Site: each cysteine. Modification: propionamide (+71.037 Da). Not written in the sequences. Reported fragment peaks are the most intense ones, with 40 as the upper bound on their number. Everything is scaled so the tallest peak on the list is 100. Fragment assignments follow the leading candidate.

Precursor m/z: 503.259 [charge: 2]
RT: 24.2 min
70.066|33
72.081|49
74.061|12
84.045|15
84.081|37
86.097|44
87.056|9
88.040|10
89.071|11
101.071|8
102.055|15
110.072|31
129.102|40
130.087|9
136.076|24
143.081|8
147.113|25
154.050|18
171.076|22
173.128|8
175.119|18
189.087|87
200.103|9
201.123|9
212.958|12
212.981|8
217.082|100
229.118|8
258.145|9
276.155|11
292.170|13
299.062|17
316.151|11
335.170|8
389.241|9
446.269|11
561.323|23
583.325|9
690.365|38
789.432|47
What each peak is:
ion	m/z
y1	147.113
y2	276.155
y3	389.241
y5	561.323
y6	690.365
y7	789.432
b2	217.082
b3	316.151
y1-18	129.102
y1-17	130.087
y2-18	258.145
a2	189.087
internal EV-28	201.123
internal EV	229.118
imm V	72.081
imm T	74.061
imm E-18	84.045
imm K-17	84.081
imm L/I	86.097
imm E	102.055
Proposed sequence: SEVETAIEK
P(correct): 99%
Alternative assignments: n/a
Backbone bonds with an ion: 6 of 8
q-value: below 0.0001
Protein: Two pore channel 3 (TPC3, C4IXV8)
Location: 665-673
Species: Bos taurus
Stretches of unproven order: S1-E2, T5-A6

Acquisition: Material from Bos taurus was analysed. The sample: strain: German Holstein; material: kidney cortex and medulla; medium: total mixed ration, 15% crude protein. Digested with trypsin. The peptides were measured on Q Exactive HF.